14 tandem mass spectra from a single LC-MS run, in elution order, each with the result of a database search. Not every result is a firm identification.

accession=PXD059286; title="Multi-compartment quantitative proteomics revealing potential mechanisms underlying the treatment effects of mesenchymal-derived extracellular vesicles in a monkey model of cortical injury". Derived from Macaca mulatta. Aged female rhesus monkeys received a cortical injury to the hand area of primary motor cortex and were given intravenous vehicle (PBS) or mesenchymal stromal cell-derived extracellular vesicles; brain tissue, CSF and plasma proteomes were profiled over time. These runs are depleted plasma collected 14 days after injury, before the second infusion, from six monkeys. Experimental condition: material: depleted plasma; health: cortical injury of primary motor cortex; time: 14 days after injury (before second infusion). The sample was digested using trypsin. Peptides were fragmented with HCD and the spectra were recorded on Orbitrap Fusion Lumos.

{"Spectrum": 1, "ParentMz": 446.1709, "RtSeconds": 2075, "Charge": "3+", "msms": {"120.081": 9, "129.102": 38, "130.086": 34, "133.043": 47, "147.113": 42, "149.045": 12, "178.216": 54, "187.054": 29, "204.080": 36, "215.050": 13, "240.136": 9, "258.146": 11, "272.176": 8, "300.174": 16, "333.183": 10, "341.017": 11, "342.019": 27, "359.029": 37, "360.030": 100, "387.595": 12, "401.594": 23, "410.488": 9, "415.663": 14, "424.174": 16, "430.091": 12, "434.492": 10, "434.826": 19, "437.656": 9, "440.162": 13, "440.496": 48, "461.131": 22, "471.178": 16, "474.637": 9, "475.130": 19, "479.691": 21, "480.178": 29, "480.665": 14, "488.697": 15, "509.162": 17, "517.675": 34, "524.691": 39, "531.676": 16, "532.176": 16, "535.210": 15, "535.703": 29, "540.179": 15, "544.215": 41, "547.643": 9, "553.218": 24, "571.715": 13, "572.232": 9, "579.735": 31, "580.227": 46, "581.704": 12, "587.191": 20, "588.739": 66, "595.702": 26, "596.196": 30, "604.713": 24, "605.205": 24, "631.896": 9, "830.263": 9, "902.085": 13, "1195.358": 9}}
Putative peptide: C[Carbamidomethyl]AEENC[Carbamidomethyl]FIQK plus a calcium ion in place of two protons (+37.947 Da), site not determined
Reliability: 0.40
Could also be: something else (prob. 0.60)
Annotation: 588.739: y(9) 2+; 440.496: precursor-NH3 3+; 133.043: a(1); 580.227: y(9)-NH3 2+; 147.113: y(1); 544.215: y(8)-H2O 2+; 129.102: y(1)-H2O; 204.080: a(2); 130.086: y(1)-NH3; 579.735: y(9)-H2O 2+; 480.178: y(7)-NH3 2+; 553.218: y(8) 2+; 479.691: y(7)-H2O 2+; 488.697: y(7) 2+; 440.162: precursor-H2O 3+; 258.146: y(2)-NH3; 120.081: F immonium

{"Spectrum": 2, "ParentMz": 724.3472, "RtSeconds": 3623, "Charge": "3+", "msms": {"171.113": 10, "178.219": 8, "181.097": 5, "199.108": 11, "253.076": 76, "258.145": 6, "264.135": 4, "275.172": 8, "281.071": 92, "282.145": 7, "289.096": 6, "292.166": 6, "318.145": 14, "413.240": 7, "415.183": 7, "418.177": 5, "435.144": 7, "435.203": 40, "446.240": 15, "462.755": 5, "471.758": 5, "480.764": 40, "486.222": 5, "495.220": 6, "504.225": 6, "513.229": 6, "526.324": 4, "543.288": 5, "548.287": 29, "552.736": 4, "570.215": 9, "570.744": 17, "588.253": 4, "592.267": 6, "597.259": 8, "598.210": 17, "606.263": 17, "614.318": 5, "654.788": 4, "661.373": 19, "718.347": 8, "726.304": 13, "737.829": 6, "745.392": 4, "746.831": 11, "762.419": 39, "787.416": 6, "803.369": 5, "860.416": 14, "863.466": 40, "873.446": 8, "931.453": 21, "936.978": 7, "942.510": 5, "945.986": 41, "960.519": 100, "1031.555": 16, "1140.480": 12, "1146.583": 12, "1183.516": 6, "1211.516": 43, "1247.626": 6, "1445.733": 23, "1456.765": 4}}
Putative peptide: C[Pyro-carbamidomethyl]HPGYKPTTDAPTTLIC[Carbamidomethyl]QK
Reliability: 0.75
Could also be: something else (prob. 0.25)
Annotation: 960.519: y(8); 281.071: b(2); 253.076: a(2); 1211.516: b(11); 945.986: y(17) 2+; 863.466: y(7); 480.764: y(8) 2+; 435.203: y(3); 762.419: y(6); 548.287: y(4); 1445.733: y(13); 661.373: y(5); 570.744: b(10) 2+; 598.210: b(5); 606.263: b(11) 2+; 1031.555: y(9); 446.240: internal PGYK; 318.145: internal PGY; 726.304: b(6); 1140.480: b(10); 1146.583: y(10); 746.831: b(14)-H2O 2+; 199.108: internal PT; 171.113: internal PT-CO; 570.215: a(5); 597.259: b(11)-H2O 2+; 275.172: y(2); 718.347: precursor-H2O 3+; 936.978: y(17)-H2O 2+; 435.144: b(4); 413.240: internal PTTL; 415.183: internal PTTD; 1247.626: y(11); 258.145: y(2)-NH3; 289.096: internal C[Carbamidomethyl]Q; 1183.516: a(11); 787.416: y(14) 2+; 292.166: internal YK; 504.225: b(9)-H2O 2+; 513.229: b(9) 2+; 181.097: internal PT-H2O; 418.177: y(3)-NH3; 942.510: y(8)-H2O; 803.369: b(15)-H2O 2+; 486.222: internal PTTDA; 471.758: y(8)-H2O 2+; 526.324: internal PTTLI; 654.788: b(12) 2+; 745.392: y(6)-NH3

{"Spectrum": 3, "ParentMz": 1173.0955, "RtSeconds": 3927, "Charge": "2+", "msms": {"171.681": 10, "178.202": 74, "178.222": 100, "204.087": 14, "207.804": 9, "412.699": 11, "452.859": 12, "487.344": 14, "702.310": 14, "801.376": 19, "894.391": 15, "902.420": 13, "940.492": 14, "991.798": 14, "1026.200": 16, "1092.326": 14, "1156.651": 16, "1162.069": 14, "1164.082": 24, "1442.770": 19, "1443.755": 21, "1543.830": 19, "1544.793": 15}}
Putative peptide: VVTFC[Carbamidomethyl]GHTSQANQVNSGGVLLR via the M+1 peak
Reliability: 0.60
Could also be: something else (prob. 0.40)
Annotation: 1164.082: precursor-NH3 2+; 1442.770: y(14); 1543.830: y(15); 801.376: b(7); 1156.651: y(11); 902.420: b(8)

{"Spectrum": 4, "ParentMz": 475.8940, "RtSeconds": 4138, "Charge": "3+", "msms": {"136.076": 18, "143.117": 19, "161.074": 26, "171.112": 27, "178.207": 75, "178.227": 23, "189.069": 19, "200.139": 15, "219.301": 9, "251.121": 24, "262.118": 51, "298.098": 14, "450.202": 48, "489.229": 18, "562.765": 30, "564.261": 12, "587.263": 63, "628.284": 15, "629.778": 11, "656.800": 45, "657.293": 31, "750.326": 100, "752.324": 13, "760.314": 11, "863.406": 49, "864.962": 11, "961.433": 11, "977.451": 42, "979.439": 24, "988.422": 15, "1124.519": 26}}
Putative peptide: LGMFNIYHC[Carbamidomethyl]E[Methyl]K
Reliability: 0.70
Could also be: LGMFNIYHC[Carbamidomethyl]EK[Methyl] (prob. 0.20)
These differ only in where the modification sits.
Annotation under the best match: 750.326: y(5); 587.263: y(4); 262.118: internal FN; 863.406: y(6); 450.202: y(3); 656.800: y(10) 2+; 977.451: y(7); 562.765: y(8) 2+; 171.112: b(2); 161.074: internal GM-CO; 1124.519: y(8); 143.117: a(2); 189.069: internal GM; 489.229: y(7) 2+; 136.076: Y immonium; 628.284: y(9) 2+; 298.098: internal HC[Carbamidomethyl]

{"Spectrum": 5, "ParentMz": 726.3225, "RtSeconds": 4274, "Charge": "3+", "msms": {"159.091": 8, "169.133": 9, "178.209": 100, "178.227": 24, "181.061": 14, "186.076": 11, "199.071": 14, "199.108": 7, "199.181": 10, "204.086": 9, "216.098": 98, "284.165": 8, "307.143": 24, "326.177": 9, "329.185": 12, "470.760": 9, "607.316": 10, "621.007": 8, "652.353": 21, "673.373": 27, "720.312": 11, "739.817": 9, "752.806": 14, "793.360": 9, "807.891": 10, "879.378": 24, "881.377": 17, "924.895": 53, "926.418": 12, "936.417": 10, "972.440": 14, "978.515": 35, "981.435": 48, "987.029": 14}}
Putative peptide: SQISSC[Carbamidomethyl]SLQSSDSVPVGLC[Carbamidomethyl]K + a calcium ion in place of two protons (+37.947 Da) (site open)
Reliability: 0.40
Could also be: something else (prob. 0.60)
Annotation: 216.098: b(2); 924.895: y(17) 2+; 981.435: y(18) 2+; 673.373: y(6); 307.143: y(2); 881.377: y(16) 2+; 972.440: y(18)-H2O 2+; 199.071: b(2)-NH3; 329.185: b(3); 720.312: precursor-H2O 3+

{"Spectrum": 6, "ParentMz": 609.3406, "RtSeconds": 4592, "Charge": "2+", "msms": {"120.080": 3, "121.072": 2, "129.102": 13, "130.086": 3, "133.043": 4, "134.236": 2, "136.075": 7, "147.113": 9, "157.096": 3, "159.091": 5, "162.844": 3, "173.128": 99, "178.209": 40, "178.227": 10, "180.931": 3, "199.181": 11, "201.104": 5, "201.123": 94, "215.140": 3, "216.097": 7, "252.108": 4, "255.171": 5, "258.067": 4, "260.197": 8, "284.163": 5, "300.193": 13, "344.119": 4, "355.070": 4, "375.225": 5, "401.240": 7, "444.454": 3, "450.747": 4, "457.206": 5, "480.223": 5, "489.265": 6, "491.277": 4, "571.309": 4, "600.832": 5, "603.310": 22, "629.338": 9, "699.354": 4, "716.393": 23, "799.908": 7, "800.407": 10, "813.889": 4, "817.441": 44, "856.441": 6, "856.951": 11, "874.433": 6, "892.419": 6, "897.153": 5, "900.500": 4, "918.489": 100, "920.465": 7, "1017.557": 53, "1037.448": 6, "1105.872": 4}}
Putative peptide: SLVTTLNNDLK
Reliability: 0.99
Annotation: 918.489: y(8); 173.128: a(2); 201.123: b(2); 1017.557: y(9); 817.441: y(7); 716.393: y(6); 603.310: y(5); 129.102: y(1)-H2O; 300.193: b(3); 147.113: y(1); 260.197: y(2); 401.240: b(4); 489.265: y(4); 457.206: internal LNND; 600.832: precursor-NH3 2+; 375.225: y(3); 450.747: y(8)-H2O 2+; 344.119: internal NND; 130.086: y(1)-NH3; 215.140: internal TL

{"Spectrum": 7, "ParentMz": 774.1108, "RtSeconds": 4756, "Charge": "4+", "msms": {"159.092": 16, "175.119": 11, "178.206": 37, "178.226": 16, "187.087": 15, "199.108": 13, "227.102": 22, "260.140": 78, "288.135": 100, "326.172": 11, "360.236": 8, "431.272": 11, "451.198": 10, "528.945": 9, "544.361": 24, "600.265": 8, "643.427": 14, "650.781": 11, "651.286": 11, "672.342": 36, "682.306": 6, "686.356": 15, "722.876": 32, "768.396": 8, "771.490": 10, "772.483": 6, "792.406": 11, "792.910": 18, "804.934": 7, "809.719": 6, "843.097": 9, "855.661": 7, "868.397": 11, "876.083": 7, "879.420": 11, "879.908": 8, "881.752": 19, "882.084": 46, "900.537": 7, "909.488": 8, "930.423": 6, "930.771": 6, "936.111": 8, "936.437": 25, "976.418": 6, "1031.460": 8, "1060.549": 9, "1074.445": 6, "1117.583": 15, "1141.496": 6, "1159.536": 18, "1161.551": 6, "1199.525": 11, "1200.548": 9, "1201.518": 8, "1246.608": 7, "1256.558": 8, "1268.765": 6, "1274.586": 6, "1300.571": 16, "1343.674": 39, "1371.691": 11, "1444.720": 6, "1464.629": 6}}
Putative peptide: TWYPEVPRC[Carbamidomethyl]EW[Oxidation]ETPEGC[Carbamidomethyl]EQVLAGKR
Reliability: 0.65
Could also be: TWYPEVP[Oxidation]RC[Carbamidomethyl]EWETPEGC[Carbamidomethyl]EQVLAGKR (prob. 0.10); something else (prob. 0.25)
These differ only in where the modification sits.
Annotation under the best match: 288.135: b(2); 260.140: a(2); 882.084: y(22) 3+ 13C; 1343.674: y(12); 672.342: y(12) 2+; 722.876: y(13) 2+; 936.437: y(23) 3+ 13C; 544.361: y(5); 227.102: internal PE; 881.752: y(22) 3+; 1159.536: y(19) 2+; 1300.571: b(10)-H2O; 159.092: W immonium; 1117.583: y(10); 643.427: y(6); 199.108: internal TP; 651.286: b(10)-NH3 2+; 431.272: y(4); 175.119: y(1); 879.420: y(15)-H2O 2+; 326.172: internal PEV; 451.198: b(3); 771.490: y(7); 1060.549: y(9); 1200.548: y(20)-NH3 2+; 879.908: y(15)-NH3 2+; 936.111: y(23) 3+; 360.236: y(3); 1246.608: y(11); 900.537: y(8); 1444.720: y(13)

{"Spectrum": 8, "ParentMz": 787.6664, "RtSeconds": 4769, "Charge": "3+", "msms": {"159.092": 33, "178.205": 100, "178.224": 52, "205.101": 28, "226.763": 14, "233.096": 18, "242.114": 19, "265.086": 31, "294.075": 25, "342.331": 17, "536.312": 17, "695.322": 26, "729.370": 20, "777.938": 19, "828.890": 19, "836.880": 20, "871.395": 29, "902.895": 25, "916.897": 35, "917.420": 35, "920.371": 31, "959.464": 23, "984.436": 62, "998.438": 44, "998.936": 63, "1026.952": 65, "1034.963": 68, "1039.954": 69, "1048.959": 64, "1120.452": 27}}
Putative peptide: NYC[Carbamidomethyl]RNPDAEIRPWC[Carbamidomethyl]YTMD
Reliability: 0.90
Annotation: 1039.954: b(16)-H2O 2+; 1048.959: b(16) 2+; 998.936: b(15) 2+ 13C; 998.438: b(15) 2+; 916.897: b(14) 2+; 159.092: W immonium; 920.371: b(7); 265.086: y(2); 1120.452: b(9); 695.322: b(11) 2+; 836.880: b(13) 2+

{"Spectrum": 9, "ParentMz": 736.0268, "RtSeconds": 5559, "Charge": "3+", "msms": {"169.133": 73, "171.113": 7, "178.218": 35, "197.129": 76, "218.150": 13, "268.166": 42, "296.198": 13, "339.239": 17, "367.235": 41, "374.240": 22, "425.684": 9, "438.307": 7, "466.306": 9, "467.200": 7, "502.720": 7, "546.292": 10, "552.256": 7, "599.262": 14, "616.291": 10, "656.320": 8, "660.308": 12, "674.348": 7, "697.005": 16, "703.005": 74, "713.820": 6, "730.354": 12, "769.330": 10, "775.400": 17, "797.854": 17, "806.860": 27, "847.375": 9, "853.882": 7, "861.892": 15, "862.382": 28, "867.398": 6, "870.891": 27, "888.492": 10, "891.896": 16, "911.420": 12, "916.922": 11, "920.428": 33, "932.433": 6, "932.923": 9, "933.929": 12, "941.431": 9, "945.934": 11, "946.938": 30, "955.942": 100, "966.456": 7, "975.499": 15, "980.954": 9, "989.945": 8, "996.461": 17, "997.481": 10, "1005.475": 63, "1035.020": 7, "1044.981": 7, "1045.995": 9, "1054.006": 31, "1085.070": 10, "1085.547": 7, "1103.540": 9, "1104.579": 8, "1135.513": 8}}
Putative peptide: VPVAVQGEDAVQSLTQGDGVAK, carrying a calcium ion in place of two protons (+37.947 Da) at an undetermined site
Reliability: 0.90
Annotation: 955.942: y(19) 2+; 197.129: b(2); 703.005: y(21) 3+; 169.133: a(2); 1005.475: y(20) 2+; 268.166: internal PVA; 367.235: b(4); 920.428: y(18) 2+; 1054.006: y(21) 2+; 946.938: y(19)-H2O 2+; 862.382: y(17)-NH3 2+; 870.891: y(17) 2+; 806.860: y(16) 2+; 374.240: y(4); 996.461: y(20)-H2O 2+; 775.400: y(8); 797.854: y(16)-H2O 2+; 339.239: a(4); 861.892: y(17)-H2O 2+; 975.499: y(10); 296.198: b(3); 218.150: y(2); 911.420: y(18)-H2O 2+; 730.354: precursor-NH3 3+; 888.492: y(9); 546.292: y(6); 1103.540: precursor 2+; 466.306: b(5); 674.348: y(7); 438.307: a(5); 171.113: internal VA; 1085.547: y(11)-H2O; 713.820: y(14) 2+

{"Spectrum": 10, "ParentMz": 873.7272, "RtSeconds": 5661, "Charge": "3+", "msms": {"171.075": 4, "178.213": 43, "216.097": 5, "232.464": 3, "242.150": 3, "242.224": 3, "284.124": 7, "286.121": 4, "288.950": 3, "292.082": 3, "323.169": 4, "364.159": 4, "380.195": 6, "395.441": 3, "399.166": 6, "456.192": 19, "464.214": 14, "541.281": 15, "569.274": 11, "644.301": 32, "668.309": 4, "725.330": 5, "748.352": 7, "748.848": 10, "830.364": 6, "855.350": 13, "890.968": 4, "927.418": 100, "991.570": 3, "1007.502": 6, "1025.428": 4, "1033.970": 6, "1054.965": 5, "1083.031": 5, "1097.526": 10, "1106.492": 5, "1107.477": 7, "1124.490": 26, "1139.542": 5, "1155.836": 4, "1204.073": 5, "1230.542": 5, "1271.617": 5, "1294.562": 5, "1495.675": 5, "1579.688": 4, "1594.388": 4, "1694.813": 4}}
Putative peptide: NGPM[Dioxidation]GPPGMPGVP[Oxidation]GPMGIPGEPGEEGR
Reliability: 0.25
Could also be: NGPMGPPGM[Dioxidation]PGVPGPM[Oxidation]GIPGEPGEEGR (prob. 0.05); NGPM[Dioxidation]GPPGMPGVPGPM[Oxidation]GIPGEPGEEGR (prob. 0.05); something else (prob. 0.65)
These differ only in where the modification sits.
Annotation under the best match: 927.418: y(9); 644.301: y(6); 1124.490: b(12); 456.192: internal P[Oxidation]GPMG; 464.214: y(9) 2+; 569.274: internal P[Oxidation]GPMGI; 1097.526: y(11); 748.848: y(15) 2+ 13C; 748.352: y(15) 2+; 284.124: internal PGE; 1107.477: b(12)-NH3; 830.364: y(8); 1106.492: b(12)-H2O; 1495.675: y(15); 1294.562: b(14); 1025.428: b(11); 1579.688: b(17); 286.121: internal PGM

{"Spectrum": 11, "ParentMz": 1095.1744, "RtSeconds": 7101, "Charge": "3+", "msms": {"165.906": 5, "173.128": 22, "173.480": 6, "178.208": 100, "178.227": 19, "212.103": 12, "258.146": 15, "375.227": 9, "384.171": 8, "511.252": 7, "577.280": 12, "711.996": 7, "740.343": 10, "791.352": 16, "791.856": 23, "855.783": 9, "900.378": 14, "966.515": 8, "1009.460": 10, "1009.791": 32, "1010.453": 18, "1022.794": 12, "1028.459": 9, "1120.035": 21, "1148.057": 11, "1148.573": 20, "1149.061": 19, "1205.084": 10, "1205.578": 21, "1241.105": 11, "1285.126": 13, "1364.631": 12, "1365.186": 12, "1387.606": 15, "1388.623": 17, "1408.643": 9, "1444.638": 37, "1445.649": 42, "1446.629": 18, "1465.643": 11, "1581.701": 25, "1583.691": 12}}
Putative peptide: SLGPNSC[Carbamidomethyl]SAN[Deamidated]GPGLYLIHGPNLYC[Carbamidomethyl]YSDVEK
Reliability: 0.80
Could also be: something else (prob. 0.20)
Annotation: 1445.649: y(12) 13C; 1444.638: y(12); 1009.791: y(27) 3+ 13C; 1581.701: y(13); 791.856: y(13) 2+ 13C; 173.128: a(2); 1205.578: y(21) 2+; 1446.629: b(27)-NH3 2+; 1388.623: b(26)-H2O 2+; 791.352: y(13) 2+; 1387.606: y(11); 258.146: b(3); 900.378: y(7); 212.103: internal GPG; 577.280: y(5); 1364.631: y(24) 2+; 1148.057: y(20) 2+; 1241.105: y(22) 2+; 1009.460: y(27) 3+; 740.343: y(6); 375.227: y(3)

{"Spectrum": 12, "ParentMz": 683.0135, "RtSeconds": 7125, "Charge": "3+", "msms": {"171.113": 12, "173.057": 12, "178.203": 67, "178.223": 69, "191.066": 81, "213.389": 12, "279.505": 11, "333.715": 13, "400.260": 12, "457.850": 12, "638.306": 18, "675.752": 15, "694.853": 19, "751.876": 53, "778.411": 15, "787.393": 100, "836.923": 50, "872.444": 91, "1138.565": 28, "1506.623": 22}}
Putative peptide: SSTSPDRIFFHLNAVALGD
Reliability: 0.90
Annotation: 787.393: b(14) 2+; 872.444: b(16) 2+; 191.066: y(2); 751.876: b(13) 2+; 836.923: b(15) 2+; 1138.565: b(10); 694.853: b(12) 2+; 638.306: b(11) 2+; 171.113: internal AV; 173.057: y(2)-H2O

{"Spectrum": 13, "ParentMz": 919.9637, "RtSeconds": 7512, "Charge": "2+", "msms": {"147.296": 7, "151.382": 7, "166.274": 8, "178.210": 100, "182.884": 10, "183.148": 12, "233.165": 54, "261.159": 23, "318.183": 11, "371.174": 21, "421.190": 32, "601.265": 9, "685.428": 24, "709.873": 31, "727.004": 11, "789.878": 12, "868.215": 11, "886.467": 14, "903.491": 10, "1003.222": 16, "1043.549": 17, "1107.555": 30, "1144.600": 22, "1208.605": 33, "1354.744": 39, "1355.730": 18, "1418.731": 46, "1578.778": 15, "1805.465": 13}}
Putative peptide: FIC[Carbamidomethyl]PLTGM[Oxidation]W[Dioxidation]PINTLK
Reliability: 0.40
Could also be: something else (prob. 0.60)
Annotation: 233.165: a(2); 1418.731: y(12); 1354.744: y(12)-CH4SO; 1208.605: y(10); 421.190: b(3); 709.873: y(12) 2+; 1107.555: y(9); 685.428: y(6); 261.159: b(2); 1144.600: y(10)-CH4SO; 371.174: internal IC[Carbamidomethyl]P; 1043.549: y(9)-CH4SO; 1578.778: y(13); 886.467: y(7)-NH3; 789.878: y(13) 2+; 903.491: y(7)

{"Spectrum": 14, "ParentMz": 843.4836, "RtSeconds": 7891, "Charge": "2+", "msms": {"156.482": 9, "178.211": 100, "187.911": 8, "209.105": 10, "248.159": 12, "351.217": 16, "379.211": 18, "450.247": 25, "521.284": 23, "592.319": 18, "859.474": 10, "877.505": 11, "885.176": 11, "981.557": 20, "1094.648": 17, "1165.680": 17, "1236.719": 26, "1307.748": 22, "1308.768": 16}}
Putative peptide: LGAHAAAITAYALTLTK
Reliability: 0.90
Annotation: 1236.719: y(12); 450.247: b(5); 521.284: b(6); 1307.748: y(13); 981.557: y(9); 592.319: b(7); 379.211: b(4); 1094.648: y(10); 1165.680: y(11); 351.217: a(4); 248.159: y(2); 877.505: b(10); 859.474: b(10)-H2O; 209.105: internal AH